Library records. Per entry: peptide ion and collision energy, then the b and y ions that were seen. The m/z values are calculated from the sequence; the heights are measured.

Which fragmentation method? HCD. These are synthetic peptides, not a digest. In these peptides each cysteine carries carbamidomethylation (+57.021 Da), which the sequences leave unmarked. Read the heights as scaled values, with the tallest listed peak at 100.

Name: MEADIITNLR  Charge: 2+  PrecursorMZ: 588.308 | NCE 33
175.119 : 14 "y1+"
261.090 : 75 "b2+"
288.203 : 5 "y2+"
332.127 : 16 "b3+"
402.246 : 8 "y3+"
447.154 : 29 "b4+"
503.294 : 48 "y4+"
560.238 : 7 "b5+"
616.378 : 81 "y5+"
729.462 : 40 "y6+"
844.489 : 43 "y7+"
915.526 : 100 "y8+"
1044.568 : 19 "y9+"

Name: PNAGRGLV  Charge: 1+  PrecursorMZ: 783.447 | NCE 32
212.103 : 39 "b2+"
283.140 : 43 "b3+"
340.162 : 10 "b4+"
444.293 : 11 "y4+"
496.263 : 100 "b5+"
501.314 : 12 "y5+"
553.284 : 18 "b6+"
572.352 : 22 "y6+"
666.368 : 19 "b7+"
686.394 : 15 "y7+"

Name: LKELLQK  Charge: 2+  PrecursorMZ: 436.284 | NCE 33
147.113 : 28 "y1+"
242.186 : 16 "b2+"
275.171 : 31 "y2+"
371.229 : 46 "b3+"
379.742 : 36 "y6++"
388.255 : 31 "y3+"
484.313 : 18 "b4+"
501.340 : 29 "y4+"
597.397 : 5 "b5+"
630.382 : 100 "y5+"
725.456 : 2 "b6+"
758.477 : 42 "y6+"

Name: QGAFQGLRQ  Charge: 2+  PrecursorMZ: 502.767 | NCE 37
147.076 : 85 "y1+"
186.087 : 19 "b2+"
257.124 : 16 "b3+"
303.178 : 17 "y2+"
416.262 : 18 "y3+"
429.733 : 8 "b8++"
473.283 : 100 "y4+"
601.342 : 77 "y5+"
748.410 : 52 "y6+"
819.447 : 38 "y7+"
858.458 : 13 "b8+"
876.469 : 32 "y8+"

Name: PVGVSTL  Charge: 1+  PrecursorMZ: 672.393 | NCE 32
197.128 : 41 "b2+"
233.150 : 13 "y2+"
254.150 : 100 "b3+"
320.182 : 14 "y3+"
353.218 : 67 "b4+"
440.250 : 33 "b5+"
476.271 : 6 "y5+"
541.298 : 7 "b6+"
575.340 : 3 "y6+"

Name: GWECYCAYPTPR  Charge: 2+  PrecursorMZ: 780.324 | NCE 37
175.119 : 16 "y1+"
244.108 : 89 "b2+"
272.172 : 40 "y2+"
373.151 : 15 "b3+"
373.219 : 8 "y3+"
470.272 : 100 "y4+"
533.181 : 2 "b4+"
633.336 : 50 "y5+"
704.373 : 46 "y6+"
864.403 : 79 "y7+"
1027.467 : 57 "y8+"
1187.497 : 58 "y9+"
1316.540 : 34 "y10+"

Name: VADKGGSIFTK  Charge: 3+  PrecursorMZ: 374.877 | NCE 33
147.113 : 75 "y1+"
171.113 : 12 "b2+"
248.160 : 57 "y2+"
395.229 : 42 "y3+"
419.245 : 29 "y8++"
476.759 : 11 "y9++"
508.313 : 4 "y4+"
512.277 : 15 "y10++"
595.345 : 4 "y5+"
615.310 : 3 "b7+"
652.366 : 12 "y6+"
709.388 : 100 "y7+"
837.483 : 11 "y8+"

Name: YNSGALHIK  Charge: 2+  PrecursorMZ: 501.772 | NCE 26
147.113 : 10 "y1+"
260.197 : 9 "y2+"
278.114 : 45 "b2+"
363.219 : 4 "y7++"
365.146 : 7 "b3+"
397.256 : 9 "y3+"
420.240 : 10 "y8++"
510.340 : 9 "y4+"
581.377 : 8 "y5+"
638.398 : 24 "y6+"
725.430 : 100 "y7+"
743.347 : 5 "b7+"
839.473 : 30 "y8+"
856.431 : 4 "b8+"

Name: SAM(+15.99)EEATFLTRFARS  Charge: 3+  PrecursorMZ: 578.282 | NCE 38
106.050 : 3 "y1+"
159.076 : 31 "b2+"
262.151 : 3 "y2+"
306.112 : 11 "b3+"
333.188 : 7 "y3+"
369.206 : 3 "y6++"
425.748 : 8 "y7++"
435.154 : 1 "b4+"
480.257 : 10 "y4+"
499.283 : 19 "y8++"
549.806 : 27 "y9++"
585.325 : 79 "y10++"
649.846 : 74 "y11++"
714.367 : 100 "y12++"
737.405 : 2 "y6+"
787.885 : 11 "y13++"
850.489 : 3 "y7+"

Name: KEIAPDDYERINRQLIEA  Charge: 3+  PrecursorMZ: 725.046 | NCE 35
219.098 : 4 "y2+"
258.145 : 28 "b2+"
332.182 : 4 "y3+"
371.229 : 22 "b3+"
442.266 : 17 "b4+"
556.830 : 22 "y9++"
621.352 : 2 "y10++"
702.883 : 76 "y11++"
729.425 : 2 "y6+"
760.397 : 57 "y12++"
769.373 : 2 "b7+"
800.908 : 2 "b13++"
817.910 : 9 "y13++"
843.468 : 7 "y7+"
866.437 : 100 "y14++"
901.955 : 78 "y15++"
956.552 : 7 "y8+"
958.497 : 98 "y16++"
1023.019 : 57 "y17++"

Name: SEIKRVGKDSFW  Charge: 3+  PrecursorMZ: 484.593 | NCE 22
205.097 : 49 "y1+"
217.082 : 22 "b2+"
352.166 : 2 "y2+"
497.759 : 4 "y8++"
507.291 : 6 "b9++"
550.807 : 6 "b10++"
561.806 : 14 "y9++"
618.348 : 57 "y10++"
624.341 : 100 "b11++"
682.870 : 2 "y11++"

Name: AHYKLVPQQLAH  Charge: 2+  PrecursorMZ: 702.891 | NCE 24
156.077 : 46 "y1+"
209.103 : 50 "b2+"
227.114 : 19 "y2+"
340.198 : 7 "y3+"
372.167 : 34 "b3+"
468.257 : 4 "y4+"
500.262 : 14 "b4+"
533.296 : 6 "b9++"
589.838 : 7 "b10++"
596.315 : 3 "y5+"
598.843 : 12 "y10++"
613.346 : 23 "b5+"
625.356 : 14 "b11++"
667.372 : 11 "y11++"
693.368 : 100 "y6+"
712.414 : 76 "b6+"
792.436 : 23 "y7+"
905.520 : 21 "y8+"
937.525 : 3 "b8+"
1033.615 : 18 "y9+"
1065.584 : 4 "b9+"
1178.668 : 10 "b10+"
1196.679 : 28 "y10+"
1249.705 : 28 "b11+"

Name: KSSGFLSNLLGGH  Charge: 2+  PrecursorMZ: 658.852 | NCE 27
156.077 : 100 "y1+"
213.098 : 36 "y2+"
216.134 : 16 "b2+"
270.120 : 82 "y3+"
303.166 : 4 "b3+"
360.188 : 4 "b4+"
383.204 : 29 "y4+"
479.261 : 3 "y9++"
496.288 : 10 "y5+"
507.256 : 12 "b5+"
594.804 : 2 "y12++"
610.331 : 12 "y6+"
620.340 : 19 "b6+"
697.363 : 35 "y7+"
707.372 : 6 "b7+"
810.447 : 19 "y8+"
821.415 : 7 "b8+"
934.499 : 12 "b9+"
957.515 : 5 "y9+"
1014.537 : 9 "y10+"
1047.583 : 22 "b10+"
1101.569 : 20 "y11+"
1104.605 : 8 "b11+"
1161.626 : 24 "b12+"
1188.601 : 29 "y12+"